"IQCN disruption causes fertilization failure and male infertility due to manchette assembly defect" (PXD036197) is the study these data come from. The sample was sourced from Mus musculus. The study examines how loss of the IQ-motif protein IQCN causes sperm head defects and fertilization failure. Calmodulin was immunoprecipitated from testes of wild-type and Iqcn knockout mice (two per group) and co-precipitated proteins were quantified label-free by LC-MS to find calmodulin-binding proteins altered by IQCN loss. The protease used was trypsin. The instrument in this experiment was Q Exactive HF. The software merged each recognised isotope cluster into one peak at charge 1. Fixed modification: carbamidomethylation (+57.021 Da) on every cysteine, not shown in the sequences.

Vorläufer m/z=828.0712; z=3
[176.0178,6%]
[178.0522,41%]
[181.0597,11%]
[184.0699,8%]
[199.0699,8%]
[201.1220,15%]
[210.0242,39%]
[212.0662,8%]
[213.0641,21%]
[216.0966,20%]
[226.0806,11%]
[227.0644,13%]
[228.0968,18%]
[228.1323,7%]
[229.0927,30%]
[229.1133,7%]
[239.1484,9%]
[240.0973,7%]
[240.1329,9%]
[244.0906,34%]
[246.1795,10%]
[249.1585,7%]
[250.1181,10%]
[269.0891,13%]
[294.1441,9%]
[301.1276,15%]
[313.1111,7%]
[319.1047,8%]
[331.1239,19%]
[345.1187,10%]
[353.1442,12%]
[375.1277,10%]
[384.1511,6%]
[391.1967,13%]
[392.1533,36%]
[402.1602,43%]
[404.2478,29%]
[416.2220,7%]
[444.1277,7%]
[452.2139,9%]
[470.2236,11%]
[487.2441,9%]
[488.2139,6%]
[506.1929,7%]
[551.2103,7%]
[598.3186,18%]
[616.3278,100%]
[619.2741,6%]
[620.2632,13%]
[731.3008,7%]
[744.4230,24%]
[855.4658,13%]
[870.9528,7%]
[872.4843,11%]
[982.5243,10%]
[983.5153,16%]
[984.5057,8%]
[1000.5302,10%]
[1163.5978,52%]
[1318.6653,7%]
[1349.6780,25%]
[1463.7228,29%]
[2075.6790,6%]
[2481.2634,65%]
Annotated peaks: y2 = 246.18 | SQD-H2O internal = 313.11 | SQD internal = 331.12 | b4-H2O = 384.15 | NYL internal = 391.20 | NNY internal = 392.15 | b4 = 402.16 | y4 = 404.25 | PDGTV internal = 470.22 | y6-H2O = 598.32 | y6 = 616.33 | y7 = 744.42 | y8 = 872.48 | y9-H2O = 982.52 | y9-NH3 = 983.52 | y9 = 1000.53 | y10 = 1163.60 | y11 = 1349.68 | y12 = 1463.72
Ranked matches:
* ASQDINNYLNWYQQKPDGTVK [0.99]
Molecular formula: C110H164N30O36 | Calculated monoisotopic mass: 2481.1925 Da | Precursor mass error: -0.3 ppm | Share of listed intensity explained: 44% | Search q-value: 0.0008 | Protein match: Ig kappa chain V-V region HP 124E1 (P01647) | Residues: 25-45 | Measured neutral mass: 2481.192 Da | Residues the ladder does not order: A1-D4, I5-L9, P16-D17, G18-T19, V20-K21